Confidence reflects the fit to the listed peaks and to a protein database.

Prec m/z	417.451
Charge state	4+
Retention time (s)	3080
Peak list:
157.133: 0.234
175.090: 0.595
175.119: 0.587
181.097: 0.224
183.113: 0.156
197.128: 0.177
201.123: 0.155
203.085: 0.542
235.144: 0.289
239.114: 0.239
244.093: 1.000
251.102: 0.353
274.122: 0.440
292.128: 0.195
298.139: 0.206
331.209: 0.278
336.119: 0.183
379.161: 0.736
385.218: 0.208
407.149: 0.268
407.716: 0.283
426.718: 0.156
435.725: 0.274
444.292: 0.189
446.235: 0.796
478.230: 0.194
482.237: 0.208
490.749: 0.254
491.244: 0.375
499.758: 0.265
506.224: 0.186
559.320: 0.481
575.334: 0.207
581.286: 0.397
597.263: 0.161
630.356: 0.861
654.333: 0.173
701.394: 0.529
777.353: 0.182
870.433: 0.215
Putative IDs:
#1 AGDYVYQVDRDTHK (prob. 90%)
Mods: none
Formula: C72H107N21O25
Cleavages seen: 6 of 13
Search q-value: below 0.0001
Protein: Excinuclease ABC subunit A (SPO2213a, V5V0K4)
Residues: 104-117
Taxon: Ruegeria pomeroyi
Observed mass: 1665.775 Da
Assignments: 385.218 is y3; 870.433 is y7; 435.725 is y7^2; 499.758 is y8^2; 581.286 is y9^2; 244.093 is b3; 407.149 is b4; 506.224 is b5; 482.237 is y4-H2O; 426.718 is y7-H2O^2; 490.749 is y8-H2O^2; 491.244 is y8-NH3^2; 379.161 is a4; 478.230 is a5; 336.119 is int. GDY

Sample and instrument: The study covers Alteromonas macleodii and Ruegeria pomeroyi DSS-3. Experimental condition: strain: DSS-3; material: cells; medium: acetate. Digestion was done with trypsin. Acquisition instrument: Orbitrap Fusion.